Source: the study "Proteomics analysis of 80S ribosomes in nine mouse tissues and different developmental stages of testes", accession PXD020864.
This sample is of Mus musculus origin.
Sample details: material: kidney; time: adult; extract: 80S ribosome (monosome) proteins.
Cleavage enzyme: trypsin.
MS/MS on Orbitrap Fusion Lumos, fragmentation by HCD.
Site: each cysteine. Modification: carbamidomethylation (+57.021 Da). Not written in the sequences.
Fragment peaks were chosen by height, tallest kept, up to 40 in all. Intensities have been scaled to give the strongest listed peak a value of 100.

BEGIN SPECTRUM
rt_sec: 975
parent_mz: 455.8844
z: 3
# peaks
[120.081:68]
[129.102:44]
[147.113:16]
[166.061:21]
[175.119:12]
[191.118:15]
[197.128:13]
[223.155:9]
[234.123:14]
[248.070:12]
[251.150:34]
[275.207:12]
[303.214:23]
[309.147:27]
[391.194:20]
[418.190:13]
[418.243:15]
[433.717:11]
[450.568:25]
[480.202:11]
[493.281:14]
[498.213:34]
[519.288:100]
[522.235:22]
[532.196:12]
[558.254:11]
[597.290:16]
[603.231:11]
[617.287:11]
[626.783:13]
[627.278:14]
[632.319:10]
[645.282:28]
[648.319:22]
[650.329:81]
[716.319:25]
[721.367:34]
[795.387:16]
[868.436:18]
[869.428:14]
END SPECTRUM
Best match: IHSCFAMTDRK
Posterior probability: 0.99
Next best: none
Modified residues: only the fixed ones
Theoretical neutral mass: 1364.6329 Da
Mass error: -1.1 ppm
Cleavages seen: 9 of 10
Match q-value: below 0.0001
Protein: Acyl-Coenzyme A dehydrogenase family, member 12 (Acad12, D3Z7X0)
Organism: Mus musculus
Neutral mass: 1364.631 Da
Assigned peaks:
519.29 y4
650.33 y5
120.08 immonium F
129.10 y1-H2O
721.37 y6
498.21 b4
251.15 b2
645.28 b5
716.32 b6
303.21 y2
868.44 y7
147.11 y1
418.24 y3
418.19 y10 3+
626.78 y10 2+
532.20 HSCF internal
248.07 SC internal
480.20 b4-H2O
558.25 y9 2+
617.29 a5
632.32 y5-H2O
223.16 a2